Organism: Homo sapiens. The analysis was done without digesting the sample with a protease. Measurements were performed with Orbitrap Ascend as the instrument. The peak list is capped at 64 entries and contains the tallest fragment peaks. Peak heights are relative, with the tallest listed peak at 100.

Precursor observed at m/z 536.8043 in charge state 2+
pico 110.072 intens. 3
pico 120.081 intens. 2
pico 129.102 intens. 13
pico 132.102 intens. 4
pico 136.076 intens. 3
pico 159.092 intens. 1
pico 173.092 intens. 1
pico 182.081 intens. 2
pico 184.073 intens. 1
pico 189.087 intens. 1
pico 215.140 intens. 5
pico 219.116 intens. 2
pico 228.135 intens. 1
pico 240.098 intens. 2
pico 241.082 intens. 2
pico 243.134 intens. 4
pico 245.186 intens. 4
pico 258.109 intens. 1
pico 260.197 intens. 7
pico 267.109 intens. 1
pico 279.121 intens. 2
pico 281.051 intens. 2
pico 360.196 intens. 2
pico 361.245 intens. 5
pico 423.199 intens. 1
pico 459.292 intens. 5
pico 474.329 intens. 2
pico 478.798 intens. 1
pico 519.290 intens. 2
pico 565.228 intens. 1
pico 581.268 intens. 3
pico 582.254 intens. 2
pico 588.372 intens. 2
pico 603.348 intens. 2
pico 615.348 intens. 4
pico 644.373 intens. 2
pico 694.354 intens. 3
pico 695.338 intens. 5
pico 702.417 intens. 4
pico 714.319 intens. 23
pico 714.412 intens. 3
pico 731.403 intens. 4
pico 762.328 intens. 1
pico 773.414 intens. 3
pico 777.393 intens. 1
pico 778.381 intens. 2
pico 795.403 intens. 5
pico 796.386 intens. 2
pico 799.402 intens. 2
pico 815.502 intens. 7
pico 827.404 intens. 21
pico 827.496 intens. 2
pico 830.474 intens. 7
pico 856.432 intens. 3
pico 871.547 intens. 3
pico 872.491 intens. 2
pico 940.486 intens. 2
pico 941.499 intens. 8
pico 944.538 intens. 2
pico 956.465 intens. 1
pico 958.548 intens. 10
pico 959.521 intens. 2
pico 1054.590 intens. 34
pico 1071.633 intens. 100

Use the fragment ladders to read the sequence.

With a charge of 2+, the precursor at m/z 536.8043 amounts to 1071.594 Da as a neutral molecule.

Reading the y ions from the C-terminus, with water plus a proton (19.018) as the start:
y1 132.102: +113.084 = L/I
y2 260.197: +128.095 = K
y3 361.245: +101.048 = T
y4 474.329: +113.084 = L/I
y5 588.372: +114.043 = N
y6 702.417: +114.045 = N
y7 815.502: +113.085 = L/I
y8 944.538: +129.036 = E
Taking the last y ion from MH+ leaves 128.06 = Q

b-ion series, N-terminus onward, starting at 1.007 (a proton):
b2 258.109: +257.102 = perhaps A + W, or E + Q (order unknown)
b ion 941.499: +683.390 = a gap, not read here
MH+ - H2O - last b ion: 113.09 = L/I

Calculated mass 1071.592 Da; matched peptide QELNNITKL. These steps cannot tell L from I.

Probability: 99%
Ions assigned: 132.102 = y1; 260.197 = y2; 361.245 = y3; 474.329 = y4; 588.372 = y5; 702.417 = y6; 815.502 = y7; 944.538 = y8; 258.109 = b2; 941.499 = b8; 240.098 = b2-H2O; 241.082 = b2-NH3; 581.268 = b5-H2O; 582.254 = b5-NH3; 694.354 = b6-H2O; 695.338 = b6-NH3; 795.403 = b7-H2O; 796.386 = b7-NH3